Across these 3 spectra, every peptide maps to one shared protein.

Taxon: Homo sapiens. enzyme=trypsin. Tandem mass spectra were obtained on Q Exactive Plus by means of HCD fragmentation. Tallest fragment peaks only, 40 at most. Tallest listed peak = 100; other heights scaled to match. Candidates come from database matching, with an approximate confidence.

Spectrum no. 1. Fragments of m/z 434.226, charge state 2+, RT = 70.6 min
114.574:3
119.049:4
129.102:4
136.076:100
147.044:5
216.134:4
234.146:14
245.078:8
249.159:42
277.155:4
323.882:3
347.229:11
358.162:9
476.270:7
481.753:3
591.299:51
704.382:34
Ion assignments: 129.102 -> y1-H2O | 136.076 -> immonium Y | 216.134 -> y2-H2O | 234.146 -> y2 | 245.078 -> int DE | 249.159 -> a2 | 277.155 -> b2 | 347.229 -> y3 | 358.162 -> int LDE | 476.270 -> y4 | 591.299 -> y5 | 704.382 -> y6
Candidates, best first: {"YLDELSK": "99%"}

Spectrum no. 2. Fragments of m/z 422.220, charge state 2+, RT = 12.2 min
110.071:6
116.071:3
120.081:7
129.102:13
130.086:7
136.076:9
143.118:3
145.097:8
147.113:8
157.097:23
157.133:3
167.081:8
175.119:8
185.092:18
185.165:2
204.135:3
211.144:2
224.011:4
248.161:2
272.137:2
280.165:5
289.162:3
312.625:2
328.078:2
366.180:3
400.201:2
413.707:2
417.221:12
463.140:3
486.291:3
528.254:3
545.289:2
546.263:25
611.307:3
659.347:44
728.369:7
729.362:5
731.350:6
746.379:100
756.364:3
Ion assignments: 157.097 -> a2 | 167.081 -> b2-H2O | 175.119 -> y1 | 185.092 -> b2 | 272.137 -> y2-NH3 | 280.165 -> b3-H2O | 289.162 -> y2 | 413.707 -> precursor-NH3²⁺ | 417.221 -> y3 | 528.254 -> y4-H2O | 546.263 -> y4 | 659.347 -> y5 | 728.369 -> y6-H2O | 746.379 -> y6
Candidates, best first: {"PSLEQNR": "99%"}

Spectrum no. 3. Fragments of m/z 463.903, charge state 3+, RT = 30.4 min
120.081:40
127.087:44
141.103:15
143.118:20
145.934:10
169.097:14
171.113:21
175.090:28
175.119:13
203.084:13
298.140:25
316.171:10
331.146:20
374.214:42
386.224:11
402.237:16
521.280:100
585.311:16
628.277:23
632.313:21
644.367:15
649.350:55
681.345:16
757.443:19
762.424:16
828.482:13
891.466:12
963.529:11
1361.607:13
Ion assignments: 120.081 -> immonium F | 141.103 -> int PA-CO | 169.097 -> int PA | 175.090 -> a2 | 175.119 -> y1 | 203.084 -> b2 | 298.140 -> int PAE | 331.146 -> b3 | 374.214 -> y3 | 521.280 -> y4 | 585.311 -> y10-H2O²⁺ | 628.277 -> b6 | 632.313 -> y5-NH3 | 649.350 -> y5 | 762.424 -> y6 | 891.466 -> y7
Candidates, best first: {"AMQPAEIQFAQR": "99%"}

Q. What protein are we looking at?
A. Ribosomal RNA processing protein 1 homolog B (RRP1B, Q14684).

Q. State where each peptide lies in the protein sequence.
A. AMQPAEIQFAQR (4-15), YLDELSK (172-178), PSLEQNR (421-427).

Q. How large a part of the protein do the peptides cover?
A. They account for 26 of the protein's 758 residues (3%).